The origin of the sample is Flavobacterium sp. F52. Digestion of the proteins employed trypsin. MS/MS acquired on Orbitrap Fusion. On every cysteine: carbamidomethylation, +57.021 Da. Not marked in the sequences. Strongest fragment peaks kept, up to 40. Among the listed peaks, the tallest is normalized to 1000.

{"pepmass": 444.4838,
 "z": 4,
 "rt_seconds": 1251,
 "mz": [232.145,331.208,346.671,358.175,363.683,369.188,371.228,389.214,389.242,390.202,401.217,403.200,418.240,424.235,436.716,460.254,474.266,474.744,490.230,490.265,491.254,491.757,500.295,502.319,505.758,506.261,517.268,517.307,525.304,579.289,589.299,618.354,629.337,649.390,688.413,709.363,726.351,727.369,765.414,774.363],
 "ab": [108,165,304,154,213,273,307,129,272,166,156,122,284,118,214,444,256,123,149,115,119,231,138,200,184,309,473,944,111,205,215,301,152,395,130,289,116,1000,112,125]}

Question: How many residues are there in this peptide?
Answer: 15 amino acid residues.

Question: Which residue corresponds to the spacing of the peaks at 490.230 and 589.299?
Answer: A gap of 99.069 fits valine (V), residue mass 99.068.

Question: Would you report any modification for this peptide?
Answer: Yes, list oxidation on M1.

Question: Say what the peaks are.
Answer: 418.24 (y3) | 517.31 (y4) | 618.35 (y5) | 765.41 (y6) | 490.23 (b4) | 589.30 (b5) | 726.35 (b6) | 363.68 (b6^2) | 505.76 (b9^2) | 579.29 (b10^2) | 401.22 (y3-17) | 358.18 (b3-17) | 525.30 (b5-64)

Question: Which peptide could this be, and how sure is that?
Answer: M(+15.99)KVDVHAVNFTVDRK
Match confidence: 99%

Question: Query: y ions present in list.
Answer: y3, y4, y5 and y6.

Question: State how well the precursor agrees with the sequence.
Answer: Using the theoretical m/z of 444.4872, one obtains an error of -7.6 ppm.

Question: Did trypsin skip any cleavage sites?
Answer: 2, on the C-terminal side of K2 and R14.